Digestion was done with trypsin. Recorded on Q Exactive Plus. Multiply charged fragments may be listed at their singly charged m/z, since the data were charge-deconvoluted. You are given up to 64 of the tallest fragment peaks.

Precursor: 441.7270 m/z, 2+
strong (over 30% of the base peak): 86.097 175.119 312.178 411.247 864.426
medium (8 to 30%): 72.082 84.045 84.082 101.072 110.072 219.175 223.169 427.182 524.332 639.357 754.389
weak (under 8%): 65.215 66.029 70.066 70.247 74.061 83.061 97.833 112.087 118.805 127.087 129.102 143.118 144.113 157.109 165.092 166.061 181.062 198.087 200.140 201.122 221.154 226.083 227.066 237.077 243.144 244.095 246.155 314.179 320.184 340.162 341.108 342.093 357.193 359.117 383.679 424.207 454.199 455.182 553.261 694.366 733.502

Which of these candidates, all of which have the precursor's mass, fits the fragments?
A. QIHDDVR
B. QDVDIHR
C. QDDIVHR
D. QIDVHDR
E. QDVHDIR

C, that is, QDDIVHR.

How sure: 99%
Ions assigned: 72.082 = V immonium, 84.045 = Q-17 immonium, 86.097 = L/I immonium, 101.072 = a1, 110.072 = H immonium, 112.087 = R-17 immonium, 157.109 = y1-18, 175.119 = y1, 226.083 = b2-18, 227.066 = b2-17, 244.095 = b2, 312.178 = y2, 320.184 = y5^2+, 341.108 = b3-18, 342.093 = b3-17, 359.117 = b3, 411.247 = y3, 454.199 = b4-18, 455.182 = b4-17, 524.332 = y4, 553.261 = b5-18, 639.357 = y5, 754.389 = y6